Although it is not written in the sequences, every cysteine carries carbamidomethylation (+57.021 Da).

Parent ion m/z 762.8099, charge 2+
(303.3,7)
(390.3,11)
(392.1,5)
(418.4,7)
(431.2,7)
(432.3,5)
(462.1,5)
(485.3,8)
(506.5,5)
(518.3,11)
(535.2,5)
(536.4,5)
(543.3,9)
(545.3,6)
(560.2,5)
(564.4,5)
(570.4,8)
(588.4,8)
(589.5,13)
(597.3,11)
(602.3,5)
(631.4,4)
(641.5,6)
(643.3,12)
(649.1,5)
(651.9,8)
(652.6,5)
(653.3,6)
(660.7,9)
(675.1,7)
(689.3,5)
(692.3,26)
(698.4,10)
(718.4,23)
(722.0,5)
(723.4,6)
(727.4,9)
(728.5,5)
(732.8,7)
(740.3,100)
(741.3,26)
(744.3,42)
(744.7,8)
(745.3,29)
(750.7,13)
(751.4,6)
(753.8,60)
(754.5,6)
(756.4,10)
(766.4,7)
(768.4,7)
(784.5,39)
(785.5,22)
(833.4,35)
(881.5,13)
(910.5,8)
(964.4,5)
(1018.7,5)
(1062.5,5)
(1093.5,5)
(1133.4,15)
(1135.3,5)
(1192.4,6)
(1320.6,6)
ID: M(ox)DESNVDEAQGGTR
Confidence: 99%
PTMs: oxidation on M1 | Monoisotopic mass: 1523.6158 Da | Share of listed intensity explained: 27% | Protein's organism: Prymnesium parvum | Precursor neutral mass: 1523.605 Da | Order not shown by the fragments: M1-E3, S4-V6, G12-R14
Fragment assignments: y4 at 390.3 | y5 at 518.3 | y6 at 589.5 | y7 at 718.4 | y8 at 833.4 | y11 at 1133.4 | b3 at 392.1 | b6 at 692.3 | b10 at 1135.3 | b11 at 1192.4 | precursor-H2O++ at 753.8

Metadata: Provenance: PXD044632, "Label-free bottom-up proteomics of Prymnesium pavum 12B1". Biological source: Prymnesium parvum. Sample details: strain: 12B1; material: lyophilized cell pellet; extract: tryptic peptides (urea/SDS lysate). The digestion used trypsin. Instrument: Orbitrap Fusion; fragmentation: CID. Low-resolution MS/MS; allow 0.5 m/z on fragment masses.